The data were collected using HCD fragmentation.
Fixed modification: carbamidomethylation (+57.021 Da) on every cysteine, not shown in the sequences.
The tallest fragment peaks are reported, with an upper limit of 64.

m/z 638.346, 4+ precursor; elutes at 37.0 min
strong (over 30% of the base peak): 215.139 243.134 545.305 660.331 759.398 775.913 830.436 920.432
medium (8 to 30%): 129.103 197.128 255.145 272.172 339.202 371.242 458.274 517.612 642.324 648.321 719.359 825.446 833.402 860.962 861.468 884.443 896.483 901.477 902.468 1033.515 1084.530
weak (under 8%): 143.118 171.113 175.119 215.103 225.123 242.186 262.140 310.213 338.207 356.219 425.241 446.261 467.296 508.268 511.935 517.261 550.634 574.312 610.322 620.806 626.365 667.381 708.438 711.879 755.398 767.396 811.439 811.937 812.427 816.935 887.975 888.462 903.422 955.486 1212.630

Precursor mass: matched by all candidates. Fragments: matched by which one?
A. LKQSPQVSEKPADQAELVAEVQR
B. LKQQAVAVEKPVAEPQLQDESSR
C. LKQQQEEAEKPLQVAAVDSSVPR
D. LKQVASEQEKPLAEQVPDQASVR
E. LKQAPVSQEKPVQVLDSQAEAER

C
Tally of matched b and y ions: 2 for A, 2 for B, 24 for C, 2 for D and 2 for E.

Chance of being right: 0.99
Fragment ions: y_6 (660.331), y_5 (545.305), y_8 (830.436), b_13 2+ (775.913), y_7 (759.398), b_16 2+ (896.483), b_14 2+ (825.446), y_4 (458.274), b_15 2+ isotope (861.468), y_2 (272.172), b_13 3+ (517.612), b_15 2+ (860.962), int. PLQ (339.202), b_9 (1084.530), y_3 (371.242), y_9 (901.477), y_2-NH3 (255.145), b_7 (884.443), y_6-H2O (642.324), int. VP (197.128), b_13-NH3 2+ (767.396), y_8-H2O (812.427), int. VA-CO (143.118), b_6 (755.398), b_15 3+ (574.312), y_1 (175.119), int. KPLQ (467.296), b_8 (955.486), int. VA (171.113), b_10 (1212.630), b_2 (242.186), int. VD (215.103), b_16-NH3 2+ (887.975), b_12 2+ (711.879), b_5 (626.365), b_14 3+ (550.634), b_14-NH3 2+ (816.935)